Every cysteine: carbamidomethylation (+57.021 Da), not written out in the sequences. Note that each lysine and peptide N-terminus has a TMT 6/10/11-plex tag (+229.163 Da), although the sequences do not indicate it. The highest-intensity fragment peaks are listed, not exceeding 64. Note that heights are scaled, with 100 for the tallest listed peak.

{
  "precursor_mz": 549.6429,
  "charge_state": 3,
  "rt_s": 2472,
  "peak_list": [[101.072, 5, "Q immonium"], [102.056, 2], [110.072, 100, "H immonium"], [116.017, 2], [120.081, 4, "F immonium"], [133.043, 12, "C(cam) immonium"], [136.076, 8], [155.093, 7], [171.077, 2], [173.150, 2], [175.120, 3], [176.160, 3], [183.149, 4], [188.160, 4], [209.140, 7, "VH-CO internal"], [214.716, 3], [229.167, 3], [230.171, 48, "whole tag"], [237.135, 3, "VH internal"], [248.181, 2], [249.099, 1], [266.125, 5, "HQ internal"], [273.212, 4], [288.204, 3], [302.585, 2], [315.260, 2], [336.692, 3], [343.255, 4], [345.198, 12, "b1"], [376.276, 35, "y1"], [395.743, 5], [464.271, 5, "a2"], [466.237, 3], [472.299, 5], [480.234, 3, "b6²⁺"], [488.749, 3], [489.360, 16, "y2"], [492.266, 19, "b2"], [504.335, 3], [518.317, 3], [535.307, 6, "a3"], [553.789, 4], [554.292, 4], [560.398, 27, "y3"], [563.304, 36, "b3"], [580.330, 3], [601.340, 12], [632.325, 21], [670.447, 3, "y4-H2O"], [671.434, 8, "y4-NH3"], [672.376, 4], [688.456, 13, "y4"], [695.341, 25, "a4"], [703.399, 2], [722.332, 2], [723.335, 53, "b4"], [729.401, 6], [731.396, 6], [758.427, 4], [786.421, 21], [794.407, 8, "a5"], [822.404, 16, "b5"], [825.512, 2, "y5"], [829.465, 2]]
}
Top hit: DFACVHQALK (99%)
Modifications: only the fixed ones
Molecular formula: C68[13C]8H121N17[15N]2O19S
Mass error: +3.2 ppm
Bonds covered: 9 of 9
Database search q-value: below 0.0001
Source protein: Plasma protease C1 inhibitor (Serping1, P97290)
Position in protein: 207-216
Organism: Mus musculus
Observed mass: 1645.907 Da

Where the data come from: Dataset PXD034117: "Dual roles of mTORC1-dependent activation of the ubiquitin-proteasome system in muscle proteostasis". Sample origin: Mus musculus. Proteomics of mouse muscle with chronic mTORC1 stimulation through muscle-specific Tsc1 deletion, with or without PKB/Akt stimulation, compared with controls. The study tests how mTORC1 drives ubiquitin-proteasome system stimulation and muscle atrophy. The sample: material: skeletal muscle. The peptides come from proteins digested with trypsin. Analysis was carried out on Q Exactive HF.